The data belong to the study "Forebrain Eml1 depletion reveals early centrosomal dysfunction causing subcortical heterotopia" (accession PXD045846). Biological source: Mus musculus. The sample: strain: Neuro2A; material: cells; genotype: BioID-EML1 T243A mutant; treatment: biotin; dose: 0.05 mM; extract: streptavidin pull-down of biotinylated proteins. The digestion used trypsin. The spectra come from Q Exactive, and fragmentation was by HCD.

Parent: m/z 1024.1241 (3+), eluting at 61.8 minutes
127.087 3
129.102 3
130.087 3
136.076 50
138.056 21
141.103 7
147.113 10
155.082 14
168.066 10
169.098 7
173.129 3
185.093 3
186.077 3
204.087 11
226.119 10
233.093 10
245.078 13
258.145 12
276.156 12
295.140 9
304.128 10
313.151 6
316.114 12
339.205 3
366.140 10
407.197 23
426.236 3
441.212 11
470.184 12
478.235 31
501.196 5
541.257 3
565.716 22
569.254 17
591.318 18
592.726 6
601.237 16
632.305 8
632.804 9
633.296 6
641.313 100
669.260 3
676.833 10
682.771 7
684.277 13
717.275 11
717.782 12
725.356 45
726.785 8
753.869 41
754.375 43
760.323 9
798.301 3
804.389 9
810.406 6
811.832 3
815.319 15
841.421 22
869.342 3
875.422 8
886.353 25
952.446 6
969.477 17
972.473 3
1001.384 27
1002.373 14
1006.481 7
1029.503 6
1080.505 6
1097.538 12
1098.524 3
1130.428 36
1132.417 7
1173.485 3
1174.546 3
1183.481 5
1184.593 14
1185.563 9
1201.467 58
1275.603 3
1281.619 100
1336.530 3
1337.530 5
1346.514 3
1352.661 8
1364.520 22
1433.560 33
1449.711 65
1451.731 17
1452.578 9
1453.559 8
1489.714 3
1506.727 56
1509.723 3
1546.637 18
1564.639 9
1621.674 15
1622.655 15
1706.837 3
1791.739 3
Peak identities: y(1) at 147.113; y(2) at 276.156; y(3) at 407.197; y(4) at 478.235; y(5) at 591.318; y(6) at 754.375; y(7) at 841.421; y(8) at 969.477; y(9) at 1097.538; y(11) at 1281.619; y(11)(2+) at 641.313; y(12) at 1352.661; y(12)(2+) at 676.833; y(13) at 1449.711; y(13)(2+) at 725.356; y(14) at 1506.727; y(14)(2+) at 753.869; y(15)(2+) at 810.406; y(16) at 1706.837; b(4) at 470.184; b(5) at 569.254; b(6) at 684.277; b(7) at 815.319; b(8) at 886.353; b(9) at 1001.384; b(9)(2+) at 501.196; b(10) at 1130.428; b(10)(2+) at 565.716; b(11) at 1201.467; b(11)(2+) at 601.237; b(12) at 1364.520; b(12)(2+) at 682.771; b(14) at 1564.639; b(15) at 1621.674; y(1)-H2O at 129.102; y(1)-NH3 at 130.087; y(2)-H2O at 258.145; y(8)-NH3 at 952.446; y(9)-NH3 at 1080.505; y(11)-H2O(2+) at 632.305; y(11)-NH3(2+) at 632.804; y(14)-NH3 at 1489.714; b(7)-NH3 at 798.301; b(8)-NH3 at 869.342; b(11)-NH3(2+) at 592.726; b(12)-H2O at 1346.514; b(13)-H2O at 1433.560; b(13)-H2O(2+) at 717.275; b(13)-NH3(2+) at 717.782; b(14)-H2O at 1546.637; a(5) at 541.257; a(12) at 1336.530; int GP-CO at 127.087; int PA-CO at 141.103; int GP at 155.082; int PA at 169.098; int PS at 185.093; int GPA at 226.119; int DE at 245.078; int PSQ-H2O at 295.140; int PSQ at 313.151; int ADE at 316.114; int IGPA at 339.205; int PSQQ at 441.212; imm. Y at 136.076
Putative IDs:
1) NSMHVDMADEAYSIGPAPSQQSYLAMEK [0.99]
Modifications: none | Formula: C130H200N34O46S3 | Calculated mass: 3069.3518 Da | Precursor mass error: -0.4 ppm | Protein: Methylcrotonoyl-CoA carboxylase subunit alpha, mitochondrial (Mccc1, Q99MR8)